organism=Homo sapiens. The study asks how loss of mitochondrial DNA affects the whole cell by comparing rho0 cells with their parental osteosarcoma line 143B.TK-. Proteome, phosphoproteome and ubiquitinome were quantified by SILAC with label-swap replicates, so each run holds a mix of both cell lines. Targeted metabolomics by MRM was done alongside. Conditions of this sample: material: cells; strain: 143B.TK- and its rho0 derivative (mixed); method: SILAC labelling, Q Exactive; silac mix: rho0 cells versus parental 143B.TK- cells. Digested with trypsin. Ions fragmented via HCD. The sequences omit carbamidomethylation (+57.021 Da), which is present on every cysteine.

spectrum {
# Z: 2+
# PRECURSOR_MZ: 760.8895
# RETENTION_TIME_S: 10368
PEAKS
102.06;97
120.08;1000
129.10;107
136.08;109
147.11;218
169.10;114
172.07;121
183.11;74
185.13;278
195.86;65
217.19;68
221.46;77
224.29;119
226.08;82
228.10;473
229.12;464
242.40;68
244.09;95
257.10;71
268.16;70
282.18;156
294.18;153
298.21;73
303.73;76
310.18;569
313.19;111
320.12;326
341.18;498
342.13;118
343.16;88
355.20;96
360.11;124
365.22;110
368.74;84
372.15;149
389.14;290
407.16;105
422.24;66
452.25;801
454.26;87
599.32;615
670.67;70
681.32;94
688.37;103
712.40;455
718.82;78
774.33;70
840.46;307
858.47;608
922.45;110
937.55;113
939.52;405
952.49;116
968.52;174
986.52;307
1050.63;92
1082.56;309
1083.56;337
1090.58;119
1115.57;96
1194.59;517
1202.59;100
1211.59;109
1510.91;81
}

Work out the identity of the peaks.
147.11 is y1 +K, 294.18 is y2 +F, 365.22 is y3 +A, 452.25 is y4 +S, 599.32 is y5 +F, 712.40 is y6 +L, 840.46 is y7 +Q, 968.52 is y8 +Q, 1082.56 is y9 +N, 1211.59 is y10 +E, 310.18 is b3 +[Gln->pyro-Glu]-QVV, 681.32 is b6 +ENQ, 922.45 is b8 +QL, 129.10 is y1-H2O, 1194.59 is y10-NH3, 183.11 is a2, 282.18 is a3, 226.08 is int EN-H2O, 229.12 is int VE, 244.09 is int EN, 343.16 is int VEN, 372.15 is int ENQ, 102.06 is immonium E, 120.08 is immonium F, 1083.56 is y9 isotope

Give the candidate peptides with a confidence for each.
[Gln->pyro-Glu]-QVVENQQLFSAFK
P(correct): 99%

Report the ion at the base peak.
Peak m/z 120.08 -> immonium F: the immonium ion of phenylalanine.

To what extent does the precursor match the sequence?
The calculated m/z comes out at 760.8908, for an error of -1.7 ppm.

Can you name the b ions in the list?
b3, b6 and b8.